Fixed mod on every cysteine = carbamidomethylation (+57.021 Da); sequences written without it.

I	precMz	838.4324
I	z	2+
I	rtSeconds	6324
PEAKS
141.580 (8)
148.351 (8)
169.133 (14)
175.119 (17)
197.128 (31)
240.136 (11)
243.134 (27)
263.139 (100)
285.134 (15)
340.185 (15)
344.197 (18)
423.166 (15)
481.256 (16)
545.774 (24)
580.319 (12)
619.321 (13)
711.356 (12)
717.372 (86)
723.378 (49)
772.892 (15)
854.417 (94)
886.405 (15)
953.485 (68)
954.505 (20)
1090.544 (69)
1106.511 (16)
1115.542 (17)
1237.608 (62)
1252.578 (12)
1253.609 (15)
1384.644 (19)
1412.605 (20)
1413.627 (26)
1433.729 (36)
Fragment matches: 175.119 y1, 854.417 y8, 1090.544 y10, 545.774 y10²⁺, 1237.608 y11, 1433.729 y13, 717.372 y13²⁺, 243.134 b2, 340.185 b3, 723.378 b6, 953.485 b8, 772.892 y14-H2O²⁺, 169.133 PV-CO internal, 197.128 PV internal, 285.134 FH internal, 344.197 PVF internal, 423.166 MGFS internal, 481.256 PVFH internal, 580.319 PVFHV internal
Sequence: IEPVFHVMGFSVTGR
Posterior probability: 0.99
Modifications: none
Chemical formula: C77H118N20O20S
Theoretical neutral mass: 1674.8552 Da
Explained intensity: 69%
Bonds covered: 8 of 14
Residues whose order the peaks leave open: I1-E2, G9-G14

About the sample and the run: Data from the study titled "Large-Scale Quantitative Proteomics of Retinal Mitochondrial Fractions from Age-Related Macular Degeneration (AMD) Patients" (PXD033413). The sample originates from Homo sapiens. The sample: material: retinal pigment epithelium, organelle-enriched fraction; clinical group: no AMD (Minnesota Grading System stage 1). Proteolytic enzyme: trypsin. Acquired on Orbitrap Fusion Lumos.